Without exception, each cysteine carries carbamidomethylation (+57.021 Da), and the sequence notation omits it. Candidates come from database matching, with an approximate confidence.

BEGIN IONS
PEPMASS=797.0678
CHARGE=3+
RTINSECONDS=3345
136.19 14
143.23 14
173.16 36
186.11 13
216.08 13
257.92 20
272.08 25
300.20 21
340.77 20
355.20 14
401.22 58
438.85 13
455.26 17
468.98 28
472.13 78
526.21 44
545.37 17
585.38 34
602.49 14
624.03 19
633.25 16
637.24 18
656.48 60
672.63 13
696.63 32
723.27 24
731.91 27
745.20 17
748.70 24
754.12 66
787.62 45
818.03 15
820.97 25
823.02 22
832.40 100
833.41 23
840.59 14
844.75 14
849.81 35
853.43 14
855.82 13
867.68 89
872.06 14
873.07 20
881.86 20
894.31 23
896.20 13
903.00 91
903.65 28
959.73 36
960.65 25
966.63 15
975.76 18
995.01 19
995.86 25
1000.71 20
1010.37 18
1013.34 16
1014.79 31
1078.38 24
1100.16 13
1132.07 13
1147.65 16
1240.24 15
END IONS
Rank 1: [Carbamyl]-EVEALAAAEAPQDDTPRPGRPR
Certainty: 90%
Other candidates: none close
Calculated monoisotopic mass: 2388.1782 Da
Backbone bonds with an ion: 9 of 21
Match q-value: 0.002
Precursor neutral mass: 2388.182 Da
Stretches of unproven order: V2-E3, A8-E9, P11-D14, T15-R22
Peaks accounted for: 468.98 y8++; 696.63 y12++; 731.91 y13++; 832.40 y15++; 867.68 y16++; 903.00 y17++; 602.49 y17+++; 959.73 y18++; 995.01 y19++; 173.16 b1; 401.22 b3; 472.13 b4; 585.38 b5; 656.48 b6; 787.62 y14-H2O++; 272.08 b2 or y2

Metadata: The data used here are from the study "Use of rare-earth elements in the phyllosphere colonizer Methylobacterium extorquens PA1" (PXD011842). The sample is from Methylorubrum extorquens PA1. Recorded for this sample: strain: PA1; material: bacterial cells. The proteins underwent trypsin digestion. MS instrument: Orbitrap Fusion | fragmentation: HCD. Fragment m/z values are accurate only to about 0.5.